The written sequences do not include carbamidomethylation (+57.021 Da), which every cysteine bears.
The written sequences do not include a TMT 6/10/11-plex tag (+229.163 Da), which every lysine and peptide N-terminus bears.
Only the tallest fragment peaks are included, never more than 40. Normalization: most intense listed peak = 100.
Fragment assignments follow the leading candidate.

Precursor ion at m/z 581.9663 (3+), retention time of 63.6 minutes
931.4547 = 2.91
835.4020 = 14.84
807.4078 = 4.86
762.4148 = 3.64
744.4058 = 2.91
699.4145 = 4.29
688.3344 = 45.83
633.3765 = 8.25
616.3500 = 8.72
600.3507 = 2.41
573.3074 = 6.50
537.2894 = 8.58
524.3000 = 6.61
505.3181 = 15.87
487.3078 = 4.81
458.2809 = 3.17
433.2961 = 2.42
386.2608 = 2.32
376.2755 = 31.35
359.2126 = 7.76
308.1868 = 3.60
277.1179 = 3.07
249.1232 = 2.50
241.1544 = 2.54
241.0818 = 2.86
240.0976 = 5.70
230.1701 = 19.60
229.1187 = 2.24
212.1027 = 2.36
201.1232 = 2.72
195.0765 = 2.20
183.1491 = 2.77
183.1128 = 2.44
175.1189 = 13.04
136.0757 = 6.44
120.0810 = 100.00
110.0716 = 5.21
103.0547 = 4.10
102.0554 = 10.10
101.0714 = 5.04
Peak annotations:
  120.0810 Imm-F
  688.3344 b4
  376.2755 y1
  230.1701 whole tag
  505.3181 y2
  835.4020 b5
  102.0554 Imm-E
  616.3500 y3-17
  633.3765 y3
  359.2126 b1
  573.3074 b3
  101.0714 Imm-Q
  807.4078 a5
  487.3078 y2-18
  762.4148 y4
  308.1868 y3-18^2
  458.2809 b2
  277.1179 FE internal
  744.4058 y4-18
  249.1232 FE-28 internal
First choice: EVDDFFEQEK, 0.99
PTMs: only the fixed ones
Molecular formula: C73[13C]8H120N14[15N]2O26
Calculated monoisotopic mass: 1742.8769 Da
Intensity explained: 78%
Bonds covered: 9 of 9
Protein: Sorting nexin-5 (SNX5, Q9Y5X3)
Protein's organism: Homo sapiens

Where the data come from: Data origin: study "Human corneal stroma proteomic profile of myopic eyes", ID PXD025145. Sample species: Homo sapiens. Conditions of this sample: run type: fraction series; material: corneal stroma tissue (surgical lenticule); clinical group: myopia; tmt channels: low myopia (3 pools) and high myopia (3 pools); fraction: fraction 2. The proteins underwent trypsin digestion. Which instrument and fragmentation? Q Exactive and HCD.